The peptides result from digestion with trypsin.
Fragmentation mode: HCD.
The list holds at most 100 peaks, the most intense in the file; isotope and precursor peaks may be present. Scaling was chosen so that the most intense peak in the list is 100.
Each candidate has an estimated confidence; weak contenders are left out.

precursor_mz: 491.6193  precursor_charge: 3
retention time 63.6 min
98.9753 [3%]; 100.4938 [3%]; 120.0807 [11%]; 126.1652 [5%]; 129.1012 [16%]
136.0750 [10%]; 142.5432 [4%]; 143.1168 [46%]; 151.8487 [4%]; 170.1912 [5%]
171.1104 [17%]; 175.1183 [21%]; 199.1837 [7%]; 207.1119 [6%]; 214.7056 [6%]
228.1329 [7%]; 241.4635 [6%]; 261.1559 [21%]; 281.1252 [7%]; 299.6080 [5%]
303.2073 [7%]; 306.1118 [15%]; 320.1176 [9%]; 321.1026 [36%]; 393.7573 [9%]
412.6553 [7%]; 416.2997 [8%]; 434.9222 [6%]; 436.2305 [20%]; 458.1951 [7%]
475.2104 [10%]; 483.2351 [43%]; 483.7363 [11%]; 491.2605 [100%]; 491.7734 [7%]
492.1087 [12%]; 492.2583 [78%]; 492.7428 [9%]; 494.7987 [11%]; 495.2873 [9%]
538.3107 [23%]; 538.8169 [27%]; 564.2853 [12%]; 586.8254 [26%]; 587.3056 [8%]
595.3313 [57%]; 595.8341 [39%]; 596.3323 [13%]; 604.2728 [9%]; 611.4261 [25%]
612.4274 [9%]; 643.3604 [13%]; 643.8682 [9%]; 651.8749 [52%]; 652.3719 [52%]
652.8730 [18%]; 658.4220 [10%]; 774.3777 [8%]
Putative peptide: GLLNSSDKEIIKR
Probability correct: 0.99
Alternatives: nothing close
Precursor error: +0.2 ppm | Explained intensity: 44% | Bonds covered: 8 of 12 | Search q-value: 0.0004 | Measured neutral mass: 1471.836 Da | Stretches of unproven order: G1-L2, S6-D7, E9-I10, I11-K12
Fragment ions:
143.1168	a2+
171.1104	b2+
175.1183	y1+
393.7573	y6++
416.2997	y3+
494.7987	y8++
538.3107	y9++
538.8169	y9++ iso1
586.8254	y10-NH3++
595.3313	y10++
595.8341	y10++ iso1
596.3323	y10++ iso2
643.3604	y11-NH3++
643.8682	y11-NH3++ iso1
651.8749	y11++
652.3719	y11++ iso1
652.8730	y11++ iso2
658.4220	y5+